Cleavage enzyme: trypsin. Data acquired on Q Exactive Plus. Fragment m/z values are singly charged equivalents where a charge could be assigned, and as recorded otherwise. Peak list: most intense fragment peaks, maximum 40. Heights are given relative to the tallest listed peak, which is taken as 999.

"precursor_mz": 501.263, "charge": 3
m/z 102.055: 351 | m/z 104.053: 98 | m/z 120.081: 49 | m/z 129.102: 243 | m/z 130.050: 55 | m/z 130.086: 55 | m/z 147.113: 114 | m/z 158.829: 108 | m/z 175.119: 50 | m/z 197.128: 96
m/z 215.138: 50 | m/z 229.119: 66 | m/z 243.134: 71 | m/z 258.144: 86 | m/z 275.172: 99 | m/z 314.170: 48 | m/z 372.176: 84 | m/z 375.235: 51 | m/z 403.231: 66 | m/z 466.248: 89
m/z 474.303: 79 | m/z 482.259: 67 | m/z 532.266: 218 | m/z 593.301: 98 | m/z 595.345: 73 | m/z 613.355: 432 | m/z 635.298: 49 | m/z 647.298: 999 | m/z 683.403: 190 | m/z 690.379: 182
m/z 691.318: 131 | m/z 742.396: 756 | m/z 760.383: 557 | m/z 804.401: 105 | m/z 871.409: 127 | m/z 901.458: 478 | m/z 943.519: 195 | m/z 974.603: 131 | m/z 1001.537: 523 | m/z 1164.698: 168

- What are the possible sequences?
  KLEELELDEQQK [99%]

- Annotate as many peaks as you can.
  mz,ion
147.113,y1 +K
275.172,y2 +Q
403.231,y3 +Q
647.298,y5 +DE
760.383,y6 +L
613.355,b5
742.396,b6 +E
129.102,y1-H2O
130.086,y1-NH3
258.144,y2-NH3
871.409,y7-H2O
482.259,b4-H2O
595.345,b5-H2O
215.138,internal-LE-CO
229.119,internal-LD
243.134,internal-LE
372.176,internal-LEE
102.055,Imm-E

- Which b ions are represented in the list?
  b5 and b6.

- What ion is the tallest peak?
  That peak, m/z 647.298, is y5: the last 5 residues (DEQQK), charge 1+.

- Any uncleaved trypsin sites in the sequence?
  1 (after K1).

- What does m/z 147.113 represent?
  The ion observed at m/z 147.113 is y1. It represents the last residue (K), charge 1+.